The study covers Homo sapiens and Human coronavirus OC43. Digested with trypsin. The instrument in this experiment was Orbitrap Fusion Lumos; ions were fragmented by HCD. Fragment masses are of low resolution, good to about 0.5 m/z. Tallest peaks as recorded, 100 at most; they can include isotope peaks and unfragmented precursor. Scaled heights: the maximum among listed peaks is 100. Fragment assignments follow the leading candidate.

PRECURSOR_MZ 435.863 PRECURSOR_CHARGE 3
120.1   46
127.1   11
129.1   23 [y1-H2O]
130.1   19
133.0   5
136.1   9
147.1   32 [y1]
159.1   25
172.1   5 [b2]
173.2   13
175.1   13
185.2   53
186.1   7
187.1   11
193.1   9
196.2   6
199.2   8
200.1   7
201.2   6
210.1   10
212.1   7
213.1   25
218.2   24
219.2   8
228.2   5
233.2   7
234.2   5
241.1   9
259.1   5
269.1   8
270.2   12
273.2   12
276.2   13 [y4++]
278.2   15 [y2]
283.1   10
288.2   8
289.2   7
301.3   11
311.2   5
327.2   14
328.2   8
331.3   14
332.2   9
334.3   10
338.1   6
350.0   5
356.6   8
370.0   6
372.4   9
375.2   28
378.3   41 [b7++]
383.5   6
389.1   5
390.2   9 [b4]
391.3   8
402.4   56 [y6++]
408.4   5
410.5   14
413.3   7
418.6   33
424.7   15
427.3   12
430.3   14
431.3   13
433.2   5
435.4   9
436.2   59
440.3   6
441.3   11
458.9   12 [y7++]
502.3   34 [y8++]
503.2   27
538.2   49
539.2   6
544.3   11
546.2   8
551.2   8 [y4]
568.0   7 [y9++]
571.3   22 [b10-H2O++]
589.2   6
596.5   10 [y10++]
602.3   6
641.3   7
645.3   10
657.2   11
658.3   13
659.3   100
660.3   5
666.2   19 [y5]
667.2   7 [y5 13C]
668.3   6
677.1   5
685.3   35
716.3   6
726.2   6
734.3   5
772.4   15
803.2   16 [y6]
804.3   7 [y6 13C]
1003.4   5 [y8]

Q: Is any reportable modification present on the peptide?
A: Yes: carbamidomethylation on C8.

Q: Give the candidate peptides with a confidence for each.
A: NGMSLHDC[Carbamidomethyl]LMK
ID confidence: confident, 99%

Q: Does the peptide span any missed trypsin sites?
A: Missed sites: 0.

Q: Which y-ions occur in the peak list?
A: y1, y2, y4, y5, y6, y7, y8, y9 and y10.